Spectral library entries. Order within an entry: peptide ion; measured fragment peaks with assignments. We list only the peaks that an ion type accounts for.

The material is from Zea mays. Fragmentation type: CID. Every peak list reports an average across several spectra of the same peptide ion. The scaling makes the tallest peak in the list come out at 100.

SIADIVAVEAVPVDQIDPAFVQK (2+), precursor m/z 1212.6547
(374.23 m/z, 15) (y3)
(387.18 m/z, 9) (b4)
(500.26 m/z, 17) (b5)
(521.30 m/z, 11) (y4)
(581.32 m/z, 15) (b6-H2O)
(599.33 m/z, 30) (b6)
(652.36 m/z, 19) (b7-H2O)
(670.37 m/z, 44) (b7)
(689.39 m/z, 45) (y6)
(751.42 m/z, 26) (b8-H2O)
(769.43 m/z, 66) (b8)
(804.41 m/z, 24) (y7)
(880.47 m/z, 9) (b9-H2O)
(898.48 m/z, 42) (b9)
(917.50 m/z, 6) (y8)
(951.50 m/z, 13) (b10-H2O)
(969.51 m/z, 86) (b10)
(1040.58 m/z, 9) (a11)
(1050.57 m/z, 16) (b11-H2O)
(1068.58 m/z, 100) (b11)
(1160.58 m/z, 9) (y10)
(1356.70 m/z, 68) (y12)
(1455.77 m/z, 11) (y13)
(1526.80 m/z, 6) (y14)
Certainty: 99%

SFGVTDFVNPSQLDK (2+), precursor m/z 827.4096
(207.11 m/z, 13) (a2)
(235.10 m/z, 11) (b2)
(292.12 m/z, 46) (b3)
(363.20 m/z, 37) (a4)
(375.22 m/z, 13) (y3)
(391.19 m/z, 29) (b4)
(492.24 m/z, 23) (b5)
(589.25 m/z, 14) (b6-H2O)
(607.26 m/z, 21) (b6)
(687.36 m/z, 100) (y6)
(710.35 m/z, 13) (y13 2+)
(726.33 m/z, 11) (a7)
(736.32 m/z, 16) (b7-H2O)
(754.33 m/z, 25) (b7)
(784.38 m/z, 12) (y7-NH3)
(801.40 m/z, 97) (y7)
(818.40 m/z, 24) (p-H2O 2+)
(835.39 m/z, 11) (b8-H2O)
(853.40 m/z, 23) (b8)
(900.47 m/z, 58) (y8)
(967.44 m/z, 17) (b9)
(1046.48 m/z, 11) (b10-H2O)
(1047.53 m/z, 34) (y9)
(1162.56 m/z, 35) (y10)
(1263.61 m/z, 65) (y11)
Certainty: 99%